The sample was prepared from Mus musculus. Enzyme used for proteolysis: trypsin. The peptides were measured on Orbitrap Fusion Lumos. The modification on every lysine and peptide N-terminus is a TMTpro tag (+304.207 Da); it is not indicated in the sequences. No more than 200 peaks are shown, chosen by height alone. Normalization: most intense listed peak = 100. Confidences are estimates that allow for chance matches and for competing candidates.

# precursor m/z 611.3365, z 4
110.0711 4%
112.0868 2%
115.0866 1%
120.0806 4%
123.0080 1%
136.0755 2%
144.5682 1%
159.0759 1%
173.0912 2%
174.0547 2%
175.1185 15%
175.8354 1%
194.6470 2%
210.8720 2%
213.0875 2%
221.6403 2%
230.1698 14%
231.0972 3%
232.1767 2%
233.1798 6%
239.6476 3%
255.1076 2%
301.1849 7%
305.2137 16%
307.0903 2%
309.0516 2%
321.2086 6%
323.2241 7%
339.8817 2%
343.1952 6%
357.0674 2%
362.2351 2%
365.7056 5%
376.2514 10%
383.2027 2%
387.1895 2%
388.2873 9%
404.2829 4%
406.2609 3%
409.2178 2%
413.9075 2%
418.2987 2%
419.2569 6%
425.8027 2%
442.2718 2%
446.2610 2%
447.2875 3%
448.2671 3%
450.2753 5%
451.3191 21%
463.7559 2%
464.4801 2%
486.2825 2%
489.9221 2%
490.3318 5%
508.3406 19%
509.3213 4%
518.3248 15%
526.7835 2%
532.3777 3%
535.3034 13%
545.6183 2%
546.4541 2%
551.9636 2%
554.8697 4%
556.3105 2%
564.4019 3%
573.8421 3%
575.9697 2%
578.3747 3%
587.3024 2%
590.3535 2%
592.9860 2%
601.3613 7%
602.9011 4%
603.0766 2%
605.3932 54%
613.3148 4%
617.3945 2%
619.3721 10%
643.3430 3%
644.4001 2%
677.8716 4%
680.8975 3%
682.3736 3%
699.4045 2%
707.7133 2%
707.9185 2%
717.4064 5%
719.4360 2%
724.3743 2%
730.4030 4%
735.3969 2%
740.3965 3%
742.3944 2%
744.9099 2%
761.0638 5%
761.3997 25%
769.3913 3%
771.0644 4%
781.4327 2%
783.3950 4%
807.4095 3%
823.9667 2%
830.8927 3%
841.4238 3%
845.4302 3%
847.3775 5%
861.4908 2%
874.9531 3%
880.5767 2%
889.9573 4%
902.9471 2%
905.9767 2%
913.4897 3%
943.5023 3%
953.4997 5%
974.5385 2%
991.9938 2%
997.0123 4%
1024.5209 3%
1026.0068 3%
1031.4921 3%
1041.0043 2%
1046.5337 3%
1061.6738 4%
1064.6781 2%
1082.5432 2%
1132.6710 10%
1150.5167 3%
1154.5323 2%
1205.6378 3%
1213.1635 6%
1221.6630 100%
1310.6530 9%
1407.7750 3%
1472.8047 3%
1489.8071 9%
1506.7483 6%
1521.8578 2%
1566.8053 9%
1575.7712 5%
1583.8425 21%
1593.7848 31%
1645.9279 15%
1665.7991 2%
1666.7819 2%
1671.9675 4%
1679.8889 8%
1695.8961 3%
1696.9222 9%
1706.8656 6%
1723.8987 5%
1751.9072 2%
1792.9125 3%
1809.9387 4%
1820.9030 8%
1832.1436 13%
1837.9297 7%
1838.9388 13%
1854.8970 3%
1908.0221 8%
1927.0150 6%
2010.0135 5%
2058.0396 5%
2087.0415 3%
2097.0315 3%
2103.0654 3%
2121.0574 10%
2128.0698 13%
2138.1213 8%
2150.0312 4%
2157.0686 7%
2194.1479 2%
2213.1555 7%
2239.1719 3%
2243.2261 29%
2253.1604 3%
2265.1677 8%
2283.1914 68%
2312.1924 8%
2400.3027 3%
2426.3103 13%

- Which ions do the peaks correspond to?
  - y1, 451.3191
- y2, 508.3406
- y3, 605.3932
- y4, 719.4360
- y8, 1132.6710
- y10^2, 680.8975
- y12, 1645.9279
- y14, 1908.0221
- b1, 406.2609
- b2, 535.3034
- b3, 682.3736
- b5, 953.4997
- b6, 1082.5432
- b8, 1310.6530
- b12, 1723.8987
- b13, 1837.9297
- b13^3, 613.3148
- y2-H2O, 490.3318
- y11-NH3, 1472.8047
- b10-NH3, 1506.7483
- b11-NH3, 1593.7848
- b12-NH3, 1706.8656
- b13-NH3, 1820.9030
- a12, 1695.8961
- a13, 1809.9387
- precursor^2, 1221.6630
- imm(R-NH3), 112.0868
- imm(F), 120.0806
- cleaved tag, 305.2137
- b13 isotope, 1838.9388

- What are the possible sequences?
  1. TEFDRELDRGSLNPGK (0.99)

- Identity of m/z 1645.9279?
  Peak at m/z 1645.9279, assigned y12: the last 12 residues (RELDRGSLNPGK), charge 1+.